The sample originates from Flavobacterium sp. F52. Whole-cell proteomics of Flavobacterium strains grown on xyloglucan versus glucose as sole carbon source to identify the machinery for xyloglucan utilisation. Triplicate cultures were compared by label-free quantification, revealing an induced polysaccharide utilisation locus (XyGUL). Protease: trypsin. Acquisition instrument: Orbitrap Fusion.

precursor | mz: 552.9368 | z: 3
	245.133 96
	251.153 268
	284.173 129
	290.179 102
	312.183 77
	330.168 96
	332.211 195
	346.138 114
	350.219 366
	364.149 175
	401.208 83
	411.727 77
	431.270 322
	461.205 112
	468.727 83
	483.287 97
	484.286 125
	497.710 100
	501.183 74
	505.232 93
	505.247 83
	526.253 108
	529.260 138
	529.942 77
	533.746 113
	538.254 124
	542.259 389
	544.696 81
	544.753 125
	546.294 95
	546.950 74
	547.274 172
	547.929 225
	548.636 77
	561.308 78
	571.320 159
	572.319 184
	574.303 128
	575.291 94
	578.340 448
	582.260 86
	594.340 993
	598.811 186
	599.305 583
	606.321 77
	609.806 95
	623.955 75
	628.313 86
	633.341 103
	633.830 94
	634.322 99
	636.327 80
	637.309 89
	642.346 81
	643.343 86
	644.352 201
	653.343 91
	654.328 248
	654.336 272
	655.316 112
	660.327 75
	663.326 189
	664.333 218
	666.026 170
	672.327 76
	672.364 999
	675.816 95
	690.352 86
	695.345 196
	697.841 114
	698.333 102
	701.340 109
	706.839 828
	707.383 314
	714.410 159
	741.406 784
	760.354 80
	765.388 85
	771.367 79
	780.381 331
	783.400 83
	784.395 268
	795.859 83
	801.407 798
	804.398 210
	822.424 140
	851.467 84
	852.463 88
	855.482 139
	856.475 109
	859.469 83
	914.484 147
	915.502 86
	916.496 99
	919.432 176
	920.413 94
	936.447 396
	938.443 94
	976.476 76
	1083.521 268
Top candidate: PFSELFDNEFKQR
Confidence: 99%
Elemental formula: C76H109N19O23
Precursor mass error: -3.5 ppm
Bonds covered: 9 of 12
Precursor neutral mass: 1655.789 Da
Stretches of unproven order: D7-N8, K11-R13
Annotation: 245.133 [b2+]; 330.168 [internal SEL]; 346.138 [internal FSE-H2O]; 364.149 [internal FSE]; 431.270 [y3+]; 461.205 [b4+]; 468.727 [y7++]; 505.232 [internal ELFD]; 533.746 [y8-NH3++]; 542.259 [y8++]; 561.308 [y4-NH3+]; 578.340 [y4+]; 598.811 [y9++]; 654.328 [y10-H2O++]; 663.326 [y10++]; 690.352 [y5-NH3+]; 697.841 [y11-H2O++]; 698.333 [y11-NH3++]; 706.839 [y11++]; 707.383 [y5+]; 771.367 [y12-H2O++]; 780.381 [y12++]; 804.398 [y6-NH3+]; 919.432 [y7-NH3+]; 936.447 [y7+]; 1083.521 [y8+]
Probably mixed in: HLVPFFIETSSLHK (3+, m/z 552.30): 284.173 [y2+]; 350.219 [b3+]; 484.286 [y4+]; 571.320 [y5+]; 594.340 [b5+]; 672.364 [y6+]; 741.406 [b6+]; 801.407 [y7+]